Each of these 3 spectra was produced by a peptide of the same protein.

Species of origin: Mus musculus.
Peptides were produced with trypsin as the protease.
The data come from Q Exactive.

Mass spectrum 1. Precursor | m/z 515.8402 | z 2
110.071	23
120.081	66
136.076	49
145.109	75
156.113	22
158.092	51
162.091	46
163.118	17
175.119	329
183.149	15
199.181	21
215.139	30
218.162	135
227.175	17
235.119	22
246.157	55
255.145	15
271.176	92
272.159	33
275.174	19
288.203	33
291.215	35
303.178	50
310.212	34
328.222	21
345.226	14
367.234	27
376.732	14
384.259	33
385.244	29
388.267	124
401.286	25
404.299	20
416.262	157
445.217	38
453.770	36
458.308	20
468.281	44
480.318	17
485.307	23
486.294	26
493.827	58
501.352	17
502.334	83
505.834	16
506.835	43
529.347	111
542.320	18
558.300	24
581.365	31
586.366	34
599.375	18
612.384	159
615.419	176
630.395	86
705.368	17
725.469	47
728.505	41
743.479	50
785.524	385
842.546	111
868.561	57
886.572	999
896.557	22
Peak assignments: 175.119 (y1 +R) | 288.203 (y2 +L) | 401.286 (y3 +L) | 502.334 (y4 +T) | 615.419 (y5 +L) | 728.505 (y6 +I) | 785.524 (y7 +G) | 246.157 (b1 +[iTRAQ4plex]-T) | 303.178 (b2 +G) | 416.262 (b3 +I) | 529.347 (b4 +L) | 630.395 (b5 +T) | 743.479 (b6 +L) | 158.092 (y1-17) | 271.176 (y2-17) | 384.259 (y3-17) | 485.307 (y4-17) | 612.384 (b5-18) | 725.469 (b6-18) | 218.162 (a1) | 388.267 (a3) | 501.352 (a4) | 506.835 (precursor-18^2) | 199.181 (int(IL-28)) | 215.139 (int(LT)) | 227.175 (int(IL)) | 310.212 (int(ILT-18)) | 328.222 (int(ILT)) | 385.244 (int(GILT)) | 145.109 (tag ion)
ID: [iTRAQ4plex]-TGILTLLR
Estimated confidence: 0.99
Other candidates: none found

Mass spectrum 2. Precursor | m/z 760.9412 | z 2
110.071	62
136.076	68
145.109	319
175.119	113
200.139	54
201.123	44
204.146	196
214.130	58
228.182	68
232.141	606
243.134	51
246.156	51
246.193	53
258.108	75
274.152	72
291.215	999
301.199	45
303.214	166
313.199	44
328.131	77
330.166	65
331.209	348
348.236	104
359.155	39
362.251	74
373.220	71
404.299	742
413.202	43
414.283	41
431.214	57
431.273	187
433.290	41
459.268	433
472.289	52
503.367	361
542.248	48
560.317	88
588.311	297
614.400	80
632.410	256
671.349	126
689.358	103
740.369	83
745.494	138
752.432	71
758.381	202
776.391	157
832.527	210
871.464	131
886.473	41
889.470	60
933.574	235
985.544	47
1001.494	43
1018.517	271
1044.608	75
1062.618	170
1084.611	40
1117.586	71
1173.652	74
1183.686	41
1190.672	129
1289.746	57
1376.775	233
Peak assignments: 291.215 (y1 +K[iTRAQ4plex]) | 404.299 (y2 +L) | 503.367 (y3 +V) | 632.410 (y4 +E) | 745.494 (y5 +L) | 832.527 (y6 +S) | 933.574 (y7 +T) | 1062.618 (y8 +E) | 1190.672 (y9 +Q) | 1289.746 (y10 +V) | 232.141 (b1 +[iTRAQ4plex]-S) | 331.209 (b2 +V) | 459.268 (b3 +Q) | 588.311 (b4 +E) | 689.358 (b5 +T) | 776.391 (b6 +S) | 889.470 (b7 +L) | 1018.517 (b8 +E) | 1117.586 (b9 +V) | 614.400 (y4-18) | 1044.608 (y8-18) | 1173.652 (y9-17) | 313.199 (b2-18) | 671.349 (b5-18) | 758.381 (b6-18) | 871.464 (b7-18) | 1001.494 (b8-17) | 204.146 (a1) | 303.214 (a2) | 431.273 (a3) | 560.317 (a4) | 752.432 (precursor-17^2) | 201.123 (int(SL)) | 243.134 (int(LE)) | 258.108 (int(QE)) | 330.166 (int(SLE)) | 359.155 (int(QET)) | 431.214 (int(ETSL)) | 145.109 (tag ion)
ID: [iTRAQ4plex]-SVQETSLEVLK[iTRAQ4plex]
Estimated confidence: 0.99
Other candidates: none found

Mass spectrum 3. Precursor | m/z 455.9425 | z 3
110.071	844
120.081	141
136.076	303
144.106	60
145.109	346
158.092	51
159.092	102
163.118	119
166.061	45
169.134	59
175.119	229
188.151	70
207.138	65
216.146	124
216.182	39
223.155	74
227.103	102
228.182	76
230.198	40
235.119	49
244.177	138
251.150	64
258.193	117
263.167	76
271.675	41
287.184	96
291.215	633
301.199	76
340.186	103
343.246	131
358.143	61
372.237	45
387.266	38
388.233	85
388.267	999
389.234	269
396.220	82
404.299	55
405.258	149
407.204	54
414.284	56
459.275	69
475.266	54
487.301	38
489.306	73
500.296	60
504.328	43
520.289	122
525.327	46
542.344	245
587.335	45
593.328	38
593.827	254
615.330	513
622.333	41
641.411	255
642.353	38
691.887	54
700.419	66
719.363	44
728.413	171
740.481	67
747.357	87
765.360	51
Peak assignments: 291.215 (y1 +K[iTRAQ4plex]) | 388.267 (y2 +P) | 525.327 (y3 +H) | 263.167 (y3^2) | 258.193 (b1 +[iTRAQ4plex]-I) | 389.234 (b2 +M) | 615.330 (b4 +PE) | 728.413 (b5 +I) | 230.198 (a1) | 587.335 (a4) | 700.419 (a5) | 223.155 (int(IH-28)) | 227.103 (int(PE)) | 235.119 (int(HP)) | 251.150 (int(IH)) | 340.186 (int(PEI)) | 358.143 (int(MPE)) | 110.071 (immonium H) | 145.109 (tag ion)
ID: [iTRAQ4plex]-IMPEIIHPK[iTRAQ4plex]
Estimated confidence: 0.99
Other candidates: none found

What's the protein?
Maestro heat-like repeat-containing protein family member 2B (Mroh2b, Q7M6Y6).